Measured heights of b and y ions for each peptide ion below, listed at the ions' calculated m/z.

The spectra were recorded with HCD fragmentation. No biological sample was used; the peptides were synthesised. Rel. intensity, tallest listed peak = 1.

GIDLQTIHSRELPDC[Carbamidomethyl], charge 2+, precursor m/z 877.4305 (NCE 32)
-----
171.113=0.181 (b2)
179.048=0.222 (y1)
286.140=0.847 (b3)
294.075=0.213 (y2)
391.128=1.000 (y3)
399.224=0.193 (b4)
483.256=0.025 (b9^2)
504.212=0.076 (y4)
507.227=0.050 (y8^2)
527.282=0.061 (b5)
561.307=0.044 (b10^2)
563.769=0.016 (y9^2)
614.293=0.038 (y10^2)
625.828=0.220 (b11^2)
628.330=0.108 (b6)
678.322=0.051 (y11^2)
682.370=0.181 (b12^2)
730.896=0.027 (b13^2)
734.864=0.130 (y12^2)
741.414=0.037 (b7)
788.410=0.129 (b14^2)
789.356=0.120 (y6)
792.378=0.110 (y13^2)
848.920=0.014 (y14^2)
876.388=0.417 (y7)
878.473=0.070 (b8)
965.505=0.056 (b9)
1013.447=0.758 (y8)
1121.606=0.034 (b10)
1126.531=0.314 (y9)
1227.579=0.510 (y10)
1250.649=0.114 (b11)
1355.637=0.191 (y11)
1363.733=0.303 (b12)
1468.721=0.036 (y12)
1575.812=0.018 (b14)
1583.748=0.042 (y13)
-----

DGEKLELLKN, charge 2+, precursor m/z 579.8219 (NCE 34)
-----
133.061=0.452 (y1)
173.056=0.112 (b2)
261.156=1.000 (y2)
302.098=0.125 (b3)
336.664=0.016 (b6^2)
374.240=0.169 (y3)
393.206=0.008 (b7^2)
429.276=0.131 (y7^2)
430.193=0.161 (b4)
487.324=0.092 (y4)
493.798=0.031 (y8^2)
513.795=0.114 (b9^2)
522.308=0.299 (y9^2)
543.277=0.345 (b5)
616.366=0.122 (y5)
672.320=0.388 (b6)
729.451=0.135 (y6)
785.404=0.616 (b7)
857.545=0.069 (y7)
898.488=0.458 (b8)
986.588=0.006 (y8)
1026.583=0.021 (b9)
-----

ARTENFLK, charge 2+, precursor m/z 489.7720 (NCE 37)
-----
147.113=0.330 (y1)
228.146=0.041 (b2)
260.197=0.100 (y2)
286.643=0.047 (b5^2)
329.193=0.014 (b3)
360.177=0.029 (b6^2)
407.265=0.019 (y3)
458.236=0.179 (b4)
521.308=0.012 (y4)
572.279=1.000 (b5)
719.347=0.667 (b6)
751.398=0.030 (y6)
832.431=0.104 (b7)
-----

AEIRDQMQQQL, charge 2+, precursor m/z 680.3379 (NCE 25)
-----
201.087=0.136 (b2)
260.160=0.271 (y2)
388.219=0.173 (y3)
470.272=0.083 (b4)
486.732=0.228 (b8^2)
550.761=0.507 (b9^2)
614.791=0.514 (b10^2)
713.358=0.163 (b6)
844.398=0.708 (b7)
972.457=1.000 (b8)
1100.515=0.769 (b9)
-----

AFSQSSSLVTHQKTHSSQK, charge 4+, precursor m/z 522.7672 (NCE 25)
-----
147.113=0.038 (y1)
219.113=0.243 (b2)
306.145=0.030 (b3)
465.256=0.040 (y12^3)
501.591=0.023 (b14^3)
523.278=1.000 (y14^3)
552.288=0.295 (y15^3)
591.305=0.095 (y10^2)
594.975=0.069 (y16^3)
623.985=0.593 (y17^3)
640.839=0.057 (y11^2)
673.008=0.073 (y18^3)
687.342=0.022 (y6)
697.381=0.064 (y12^2)
740.897=0.095 (y13^2)
784.413=0.155 (y14^2)
827.929=0.712 (y15^2)
-----

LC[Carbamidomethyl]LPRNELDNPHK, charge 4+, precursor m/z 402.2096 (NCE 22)
-----
147.113=0.082 (y1)
191.116=0.100 (y3^2)
248.137=0.111 (y4^2)
274.122=0.333 (b2)
284.172=0.043 (y2)
305.651=0.018 (y5^2)
320.684=0.007 (b5^2)
362.193=0.037 (y6^2)
374.860=0.010 (y9^3)
377.705=0.019 (b6^2)
381.224=0.143 (y3)
387.206=0.044 (b3)
407.211=0.255 (y10^3)
442.226=0.192 (b7^2)
444.905=0.619 (y11^3)
487.242=0.040 (b12^3)
495.267=0.061 (y4)
498.249=0.735 (y12^3)
556.282=0.061 (b9^2)
561.786=0.023 (y9^2)
610.313=1.000 (y10^2)
613.303=0.013 (b10^2)
666.855=0.018 (y11^2)
723.378=0.020 (y6)
883.445=0.008 (b7)
1111.556=0.007 (b9)
-----